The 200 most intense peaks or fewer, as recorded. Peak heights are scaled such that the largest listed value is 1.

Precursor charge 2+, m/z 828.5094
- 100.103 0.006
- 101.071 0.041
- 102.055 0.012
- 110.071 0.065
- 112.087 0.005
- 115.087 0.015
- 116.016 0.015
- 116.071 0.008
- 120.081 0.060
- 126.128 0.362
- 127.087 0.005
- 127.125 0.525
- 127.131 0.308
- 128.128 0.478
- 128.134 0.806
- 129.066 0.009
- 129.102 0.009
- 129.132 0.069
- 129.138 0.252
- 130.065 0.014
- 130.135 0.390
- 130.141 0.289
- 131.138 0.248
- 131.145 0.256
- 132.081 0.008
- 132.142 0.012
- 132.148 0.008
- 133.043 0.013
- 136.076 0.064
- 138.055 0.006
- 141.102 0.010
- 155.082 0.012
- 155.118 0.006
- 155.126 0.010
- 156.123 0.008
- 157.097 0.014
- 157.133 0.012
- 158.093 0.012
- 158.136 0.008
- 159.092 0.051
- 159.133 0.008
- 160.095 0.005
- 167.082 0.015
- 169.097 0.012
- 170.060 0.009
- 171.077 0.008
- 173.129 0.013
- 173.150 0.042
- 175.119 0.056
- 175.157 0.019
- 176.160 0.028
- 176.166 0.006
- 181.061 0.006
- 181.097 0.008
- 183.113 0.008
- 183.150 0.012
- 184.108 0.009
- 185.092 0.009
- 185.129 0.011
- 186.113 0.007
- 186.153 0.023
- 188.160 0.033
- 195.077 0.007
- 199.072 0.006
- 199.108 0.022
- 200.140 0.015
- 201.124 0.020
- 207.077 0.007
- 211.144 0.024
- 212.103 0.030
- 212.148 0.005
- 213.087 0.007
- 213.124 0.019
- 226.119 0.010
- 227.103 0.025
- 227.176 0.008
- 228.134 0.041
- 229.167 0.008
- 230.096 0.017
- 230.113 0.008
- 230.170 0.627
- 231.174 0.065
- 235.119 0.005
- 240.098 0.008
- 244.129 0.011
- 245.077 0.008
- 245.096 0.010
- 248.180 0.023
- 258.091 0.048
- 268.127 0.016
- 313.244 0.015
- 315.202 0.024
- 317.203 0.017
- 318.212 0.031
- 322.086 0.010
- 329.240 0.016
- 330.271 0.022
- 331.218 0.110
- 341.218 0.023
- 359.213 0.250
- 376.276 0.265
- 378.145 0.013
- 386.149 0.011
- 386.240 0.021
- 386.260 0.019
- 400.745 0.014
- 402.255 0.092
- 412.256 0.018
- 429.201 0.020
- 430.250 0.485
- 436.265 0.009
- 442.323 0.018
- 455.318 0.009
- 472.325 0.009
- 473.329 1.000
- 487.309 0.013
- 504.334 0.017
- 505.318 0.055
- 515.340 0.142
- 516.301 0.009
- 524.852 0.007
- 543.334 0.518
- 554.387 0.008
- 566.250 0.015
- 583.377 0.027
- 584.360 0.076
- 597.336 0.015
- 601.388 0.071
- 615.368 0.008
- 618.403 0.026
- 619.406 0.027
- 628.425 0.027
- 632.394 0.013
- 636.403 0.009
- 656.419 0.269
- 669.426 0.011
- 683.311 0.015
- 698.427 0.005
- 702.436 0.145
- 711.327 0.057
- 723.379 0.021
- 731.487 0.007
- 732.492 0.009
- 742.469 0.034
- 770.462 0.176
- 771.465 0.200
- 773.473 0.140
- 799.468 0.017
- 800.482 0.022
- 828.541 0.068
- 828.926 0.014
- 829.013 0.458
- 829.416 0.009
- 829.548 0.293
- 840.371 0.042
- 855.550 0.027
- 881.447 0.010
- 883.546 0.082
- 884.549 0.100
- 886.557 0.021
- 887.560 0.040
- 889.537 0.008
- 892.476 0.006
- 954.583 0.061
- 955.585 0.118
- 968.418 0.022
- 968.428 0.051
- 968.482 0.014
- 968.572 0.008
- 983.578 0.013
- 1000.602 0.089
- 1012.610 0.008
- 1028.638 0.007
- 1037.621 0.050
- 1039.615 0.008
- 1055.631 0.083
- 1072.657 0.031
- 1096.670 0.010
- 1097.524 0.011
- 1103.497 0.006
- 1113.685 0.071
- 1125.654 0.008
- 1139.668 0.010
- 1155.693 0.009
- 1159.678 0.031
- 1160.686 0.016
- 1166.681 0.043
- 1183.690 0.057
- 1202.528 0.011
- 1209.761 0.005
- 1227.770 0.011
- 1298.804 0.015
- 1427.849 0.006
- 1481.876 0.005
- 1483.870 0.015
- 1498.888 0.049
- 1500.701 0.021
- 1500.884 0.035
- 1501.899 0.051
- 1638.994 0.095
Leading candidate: [TMT6plex]-EAIINLATQPK[TMT6plex] (near certain)
Calculated monoisotopic mass: 1655.0024 Da
Mass error: +1.1 ppm
Share of listed intensity explained: 72%
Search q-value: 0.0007
Source protein: Integrin beta-4 (ITGB4, P16144)
Neutral mass: 1655.004 Da
Order not shown by the fragments: none
Ion assignments: 376.276 is y1+ | 473.329 is y2+ | 601.388 is y3+ | 702.436 is y4+ | 773.473 is y5+ | 886.557 is y6+ | 1000.602 is y7+ | 1113.685 is y8+ | 359.213 is b1+ | 430.250 is b2+ | 543.334 is b3+ | 656.419 is b4+ | 770.462 is b5+ | 883.546 is b6+ | 954.583 is b7+ | 1055.631 is b8+ | 1183.690 is b9+ | 455.318 is y2-H2O+ | 583.377 is y3-H2O+ | 584.360 is y3-NH3+ | 983.578 is y7-NH3+ | 1037.621 is b8-H2O+ | 331.218 is a1+ | 402.255 is a2+ | 515.340 is a3+ | 628.425 is a4+ | 742.469 is a5+ | 855.550 is a6+ | 1155.693 is a9+ | 157.133 is AI-CO internal | 185.129 is AI internal | 200.140 is IN-CO internal | 212.103 is TQ-H2O internal | 226.119 is QP internal | 227.176 is II internal | 228.134 is IN internal | 230.113 is TQ internal | 341.218 is IIN internal | 412.256 is AIIN internal | 101.071 is immonium Q | 102.055 is immonium E | 230.170 is tag ion | 126.128 is reporter | 127.125 is reporter | 127.131 is reporter | 128.128 is reporter | 128.134 is reporter | 129.132 is reporter | 129.138 is reporter | 130.135 is reporter | 130.141 is reporter | 131.138 is reporter | 131.145 is reporter | 132.142 is reporter M+1 | 132.148 is reporter M+1 | 231.174 is tag ion M+1

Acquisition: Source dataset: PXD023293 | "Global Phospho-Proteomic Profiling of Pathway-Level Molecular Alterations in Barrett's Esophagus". Material from Homo sapiens was analysed. Sample conditions: material: esophageal biopsy; multiplexed: Barrett's esophagus, paired adjacent normal and non-Barrett's control biopsies. The protein sample was treated with trypsin for digestion. Mass spectrometer used: Q Exactive HF-X. Fragments with a clear isotope pattern were recalculated as singly charged ions.